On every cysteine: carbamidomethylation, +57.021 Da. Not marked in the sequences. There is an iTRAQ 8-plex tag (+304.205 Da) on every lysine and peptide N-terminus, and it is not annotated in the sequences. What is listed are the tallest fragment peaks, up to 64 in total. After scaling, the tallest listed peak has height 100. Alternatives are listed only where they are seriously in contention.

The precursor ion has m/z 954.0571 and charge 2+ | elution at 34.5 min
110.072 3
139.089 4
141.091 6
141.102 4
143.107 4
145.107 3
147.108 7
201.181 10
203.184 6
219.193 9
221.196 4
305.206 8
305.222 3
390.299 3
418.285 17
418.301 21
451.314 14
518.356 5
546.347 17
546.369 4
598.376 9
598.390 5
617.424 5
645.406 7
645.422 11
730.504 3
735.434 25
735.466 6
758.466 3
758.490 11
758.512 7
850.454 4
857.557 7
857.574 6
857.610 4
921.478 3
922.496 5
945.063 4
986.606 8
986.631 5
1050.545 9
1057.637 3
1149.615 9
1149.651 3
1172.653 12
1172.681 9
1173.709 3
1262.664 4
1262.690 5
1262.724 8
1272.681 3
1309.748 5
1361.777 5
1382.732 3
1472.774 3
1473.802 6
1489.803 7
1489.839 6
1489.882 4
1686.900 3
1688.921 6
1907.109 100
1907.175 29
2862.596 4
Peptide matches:
- IQVLVEADHFK (confidence 0.99)
Monoisotopic mass: 1906.1138 Da; Precursor error: -7.4 ppm; Matched intensity: 52%; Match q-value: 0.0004; Protein: Galectin-3 (Lgals3, P16110); Observed mass: 1906.100 Da
Explained peaks: 110.072 H immonium; 390.299 a1; 418.301 b1; 451.314 y1; 518.356 a2; 546.347 b2; 598.390 y2; 617.424 a3; 645.422 b3; 735.434 y3; 758.512 b4; 857.574 b5; 945.063 parent-H2O 2+; 986.631 b6; 1050.545 y6; 1057.637 b7; 1149.615 y7; 1172.681 b8; 1262.690 y8; 1309.748 b9; 1361.777 y9; 1489.839 y10; 1907.109 parent

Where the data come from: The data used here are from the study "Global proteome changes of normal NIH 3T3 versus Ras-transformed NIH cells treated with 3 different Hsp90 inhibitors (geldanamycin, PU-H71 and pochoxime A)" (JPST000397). Source organism: Mus musculus. Conditions of this sample: material: cultured fibroblast cells; time: 24 h treatment; medium: DMEM with 10% fetal bovine serum; mixed in run: normal NIH-3T3 and Ras-transformed NIH-3T3 cells treated with vehicle (DMSO), geldanamycin, PU-H71 or pochoxime A. The peptides come from proteins digested with trypsin. Instrument for these spectra: TripleTOF 5600.